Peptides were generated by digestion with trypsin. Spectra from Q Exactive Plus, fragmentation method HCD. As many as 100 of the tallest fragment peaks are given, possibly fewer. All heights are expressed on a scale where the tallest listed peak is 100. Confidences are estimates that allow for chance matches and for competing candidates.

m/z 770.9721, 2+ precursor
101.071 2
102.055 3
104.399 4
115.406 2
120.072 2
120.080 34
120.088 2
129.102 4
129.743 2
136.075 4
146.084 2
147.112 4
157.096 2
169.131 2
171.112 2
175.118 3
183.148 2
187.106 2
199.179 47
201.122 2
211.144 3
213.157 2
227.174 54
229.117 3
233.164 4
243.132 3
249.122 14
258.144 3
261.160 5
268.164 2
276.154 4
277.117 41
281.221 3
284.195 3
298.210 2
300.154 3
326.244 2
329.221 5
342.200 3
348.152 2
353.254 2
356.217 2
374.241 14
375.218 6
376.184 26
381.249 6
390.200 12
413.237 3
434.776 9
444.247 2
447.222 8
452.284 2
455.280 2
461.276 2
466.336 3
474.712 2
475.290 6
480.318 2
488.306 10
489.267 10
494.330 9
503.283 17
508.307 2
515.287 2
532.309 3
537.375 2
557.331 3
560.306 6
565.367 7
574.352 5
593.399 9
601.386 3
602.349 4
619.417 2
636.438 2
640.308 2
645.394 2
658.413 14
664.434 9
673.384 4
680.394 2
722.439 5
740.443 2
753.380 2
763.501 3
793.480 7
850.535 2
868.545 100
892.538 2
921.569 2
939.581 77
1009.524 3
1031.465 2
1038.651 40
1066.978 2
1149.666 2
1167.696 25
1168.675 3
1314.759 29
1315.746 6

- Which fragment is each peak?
  147.112 y1 +K
276.154 y2 +E
375.218 y3 +V
488.306 y4 +L
601.386 y5 +L
658.413 y6 +G
868.545 y8 +PL
434.776 y8^2
939.581 y9 +A
1038.651 y10 +V
1167.696 y11 +E
1314.759 y12 +F
227.174 b2 +LL
374.241 b3 +F
503.283 b4 +E
602.349 b5 +V
673.384 b6 +A
129.102 y1-18
258.144 y2-18
850.535 y8-18
921.569 y9-18
199.179 a2
475.290 a4
645.394 a6
171.112 int VA
183.148 int PL-28
201.122 int EV-28
211.144 int PL
213.157 int LV
229.117 int EV
233.164 int LF-28
249.122 int FE-28
261.160 int LF
268.164 int VAP
277.117 int FE
284.195 int LGL
300.154 int EVA
326.244 int LLV
342.200 int LVE
376.184 int FEV
381.249 int VAPL
390.200 int LFE
447.222 int FEVA
455.280 int LLVE
489.267 int LFEV
494.330 int PLGLL
593.399 int PLGLLV
102.055 imm E
120.080 imm F

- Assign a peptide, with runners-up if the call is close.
  LLFEVAPLGLLVEK (confidence 99%)

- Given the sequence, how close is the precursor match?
  The expected m/z is 770.9711, making the error +1.3 ppm.

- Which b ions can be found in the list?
  b2, b3, b4, b5 and b6.

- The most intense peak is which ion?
  Assignment for m/z 868.545: y8, i.e. the last 8 residues (PLGLLVEK), charge 1+.